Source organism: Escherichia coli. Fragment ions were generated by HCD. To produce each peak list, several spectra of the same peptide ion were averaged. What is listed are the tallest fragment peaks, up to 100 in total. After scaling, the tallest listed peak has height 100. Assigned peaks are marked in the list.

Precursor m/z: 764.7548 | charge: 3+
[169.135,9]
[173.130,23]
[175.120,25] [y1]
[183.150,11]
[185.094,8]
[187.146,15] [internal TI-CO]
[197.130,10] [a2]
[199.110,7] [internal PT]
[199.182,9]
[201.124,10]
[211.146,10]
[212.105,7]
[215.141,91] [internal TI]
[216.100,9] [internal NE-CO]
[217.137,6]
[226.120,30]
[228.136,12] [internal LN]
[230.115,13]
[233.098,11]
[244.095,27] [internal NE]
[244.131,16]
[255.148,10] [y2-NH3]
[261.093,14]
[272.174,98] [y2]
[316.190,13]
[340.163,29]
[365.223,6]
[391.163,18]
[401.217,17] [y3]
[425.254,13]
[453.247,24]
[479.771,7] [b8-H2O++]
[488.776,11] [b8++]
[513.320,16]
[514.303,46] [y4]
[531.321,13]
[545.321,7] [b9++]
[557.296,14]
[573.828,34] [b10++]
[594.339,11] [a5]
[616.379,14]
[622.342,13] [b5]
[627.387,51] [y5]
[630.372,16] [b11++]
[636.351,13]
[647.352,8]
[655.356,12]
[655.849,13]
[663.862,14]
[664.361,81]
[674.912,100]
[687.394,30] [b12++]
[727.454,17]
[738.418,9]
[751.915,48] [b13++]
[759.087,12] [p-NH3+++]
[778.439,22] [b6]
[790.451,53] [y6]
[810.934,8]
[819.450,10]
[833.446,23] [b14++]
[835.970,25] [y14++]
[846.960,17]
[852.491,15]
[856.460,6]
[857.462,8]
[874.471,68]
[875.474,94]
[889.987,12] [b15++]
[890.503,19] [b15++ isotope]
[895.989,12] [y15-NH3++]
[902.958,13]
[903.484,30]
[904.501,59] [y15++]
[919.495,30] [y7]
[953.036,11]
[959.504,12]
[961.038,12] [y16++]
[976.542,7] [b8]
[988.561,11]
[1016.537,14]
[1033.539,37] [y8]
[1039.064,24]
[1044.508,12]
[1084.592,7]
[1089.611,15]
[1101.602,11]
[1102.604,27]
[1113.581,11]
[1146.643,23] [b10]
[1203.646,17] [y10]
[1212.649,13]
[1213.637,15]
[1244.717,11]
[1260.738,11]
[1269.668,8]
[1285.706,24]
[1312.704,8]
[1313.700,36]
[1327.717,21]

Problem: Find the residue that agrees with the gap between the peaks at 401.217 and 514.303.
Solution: Peak-to-peak difference 113.086; matches leucine or isoleucine (L/I), residue mass 113.084.

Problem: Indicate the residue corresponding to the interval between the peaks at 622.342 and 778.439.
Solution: Gap of 156.097 observed, consistent with residue mass 156.101 for arginine (R).

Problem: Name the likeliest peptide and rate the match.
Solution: Q[-17.0265]LFIHRPTIGLNEYLIEPR
Conf.: confident, 99%